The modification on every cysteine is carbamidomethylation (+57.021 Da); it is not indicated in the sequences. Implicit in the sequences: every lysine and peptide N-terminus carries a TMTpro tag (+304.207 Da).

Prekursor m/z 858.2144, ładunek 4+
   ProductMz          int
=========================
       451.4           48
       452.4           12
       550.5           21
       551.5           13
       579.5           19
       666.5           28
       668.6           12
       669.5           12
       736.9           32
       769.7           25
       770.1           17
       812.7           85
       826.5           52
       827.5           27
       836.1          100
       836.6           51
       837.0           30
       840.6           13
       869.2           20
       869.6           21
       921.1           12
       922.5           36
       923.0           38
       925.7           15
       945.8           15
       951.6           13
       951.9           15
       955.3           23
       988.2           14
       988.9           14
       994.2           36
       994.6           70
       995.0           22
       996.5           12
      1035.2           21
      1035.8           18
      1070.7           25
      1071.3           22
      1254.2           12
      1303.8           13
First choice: CKPVNTFVHESLADVQAVCSQK (0.99)
Modified residues: only the fixed ones
Monoisotopic mass: 3428.8366 Da
Mass error: -2.4 ppm
Bond coverage: 10 of 21
Measured neutral mass: 3428.828 Da
Residues the ladder does not order: C1-P3, V4-F7, V8-D14
Peak assignments:
451.4	y1
452.4	y1 isotope
579.5	y2
666.5	y3
736.9	b14^3
769.7	b15^3
826.5	y4
827.5	y4 isotope
836.1	b17^3
869.2	b18^3
869.6	a2
922.5	b19^3
925.7	y5
945.8	b11-H2O^2
988.2	y15^2
994.2	b21^3
994.6	b3
996.5	y6

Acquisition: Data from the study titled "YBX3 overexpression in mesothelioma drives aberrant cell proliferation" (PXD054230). The sample under study is from Homo sapiens. The sample: material: cultured cells; extract: OOPS interface (RNA-bound proteins); mixed conditions: mesothelioma patient-derived cell lines 7T, 8T, 13T and healthy primary control cells. Digestion protease: trypsin. Acquisition details: instrument Orbitrap Fusion Lumos, fragmentation CID. Fragment tolerance: 0.5 m/z.